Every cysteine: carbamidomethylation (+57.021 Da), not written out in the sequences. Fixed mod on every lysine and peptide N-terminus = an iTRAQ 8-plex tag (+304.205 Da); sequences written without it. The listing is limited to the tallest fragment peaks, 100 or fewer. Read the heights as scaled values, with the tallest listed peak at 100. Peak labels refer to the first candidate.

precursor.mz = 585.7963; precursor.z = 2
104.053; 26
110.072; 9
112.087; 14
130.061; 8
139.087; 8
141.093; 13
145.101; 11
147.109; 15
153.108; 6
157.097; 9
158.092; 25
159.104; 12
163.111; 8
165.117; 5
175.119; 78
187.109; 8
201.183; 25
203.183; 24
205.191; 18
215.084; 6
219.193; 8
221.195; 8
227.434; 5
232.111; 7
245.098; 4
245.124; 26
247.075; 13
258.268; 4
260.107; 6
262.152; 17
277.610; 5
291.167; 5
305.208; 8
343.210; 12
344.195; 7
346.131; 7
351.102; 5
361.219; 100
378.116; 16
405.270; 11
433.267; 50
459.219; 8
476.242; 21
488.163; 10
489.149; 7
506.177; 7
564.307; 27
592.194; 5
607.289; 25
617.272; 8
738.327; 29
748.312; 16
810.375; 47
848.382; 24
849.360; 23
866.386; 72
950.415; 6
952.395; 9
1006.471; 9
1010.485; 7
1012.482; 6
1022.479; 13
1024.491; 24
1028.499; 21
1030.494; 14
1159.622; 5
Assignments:
m/z 175.12: y1 +R
m/z 262.15: y2 +S
m/z 361.22: y3 +V
m/z 476.24: y4 +D
m/z 607.29: y5 +M
m/z 738.33: y6 +M
m/z 433.27: b1 +Q
m/z 564.31: b2 +M
m/z 810.38: b4 +MD
m/z 158.09: y1-NH3
m/z 245.12: y2-NH3
m/z 343.21: y3-H2O
m/z 344.20: y3-NH3
m/z 459.22: y4-NH3
m/z 405.27: a1
m/z 187.11: int. VS
m/z 247.08: int. MD
m/z 378.12: int. MMD
m/z 104.05: imm. M
m/z 112.09: imm. R-NH3
Proposed peptide: QMMDVSR (confident)
Mods: only the fixed ones; Theoretical neutral mass: 1169.5840 Da; Error: -5.1 ppm; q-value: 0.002; Order taken from the database: none

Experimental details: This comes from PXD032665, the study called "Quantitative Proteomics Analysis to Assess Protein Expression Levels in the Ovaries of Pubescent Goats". Sample origin: Capra hircus. The sample: strain: Anhui white goat; material: ovary; itraq mix: prepubertal and pubertal ovaries. Proteolysis: trypsin. Acquisition instrument: Q Exactive HF.